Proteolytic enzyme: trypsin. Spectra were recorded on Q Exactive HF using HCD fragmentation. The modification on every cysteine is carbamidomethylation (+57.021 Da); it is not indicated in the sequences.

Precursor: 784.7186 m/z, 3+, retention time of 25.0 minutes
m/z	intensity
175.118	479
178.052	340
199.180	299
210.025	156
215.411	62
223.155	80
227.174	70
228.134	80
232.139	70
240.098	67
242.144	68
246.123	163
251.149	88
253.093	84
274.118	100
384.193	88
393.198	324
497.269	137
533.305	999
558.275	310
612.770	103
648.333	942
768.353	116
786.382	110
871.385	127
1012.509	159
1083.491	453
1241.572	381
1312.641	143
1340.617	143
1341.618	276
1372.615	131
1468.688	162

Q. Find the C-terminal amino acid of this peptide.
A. Arginine [R].

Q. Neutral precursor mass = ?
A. 2351.134 Da. Working: subtract the proton mass 1.00728 from the m/z, then multiply by 3.

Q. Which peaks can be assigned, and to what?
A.
  175.118 y1+
  232.139 y2+
  533.305 y5+
  648.333 y6+
  393.198 y7++
  1012.509 y9+
  274.118 b2+
  558.275 b4+
  1083.491 b9+
  1241.572 b11+
  1340.617 b12+
  1468.688 b13+
  768.353 y7-NH3+
  384.193 y7-H2O++
  612.770 b11-NH3++
  246.123 a2+
  1312.641 a12+
  228.134 int. VQ
  253.093 int. HN[Deamidated]

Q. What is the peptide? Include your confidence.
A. SWQRPQGQDTGVQVHN[Deamidated]SLTGR
Certainty: 98%

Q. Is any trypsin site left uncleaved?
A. None were missed.

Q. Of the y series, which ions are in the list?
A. y1, y2, y5, y6, y7 and y9.

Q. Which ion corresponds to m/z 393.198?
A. mz=393.198; ion=y7++; description=the last 7 residues (HNSLTGR), charge 2+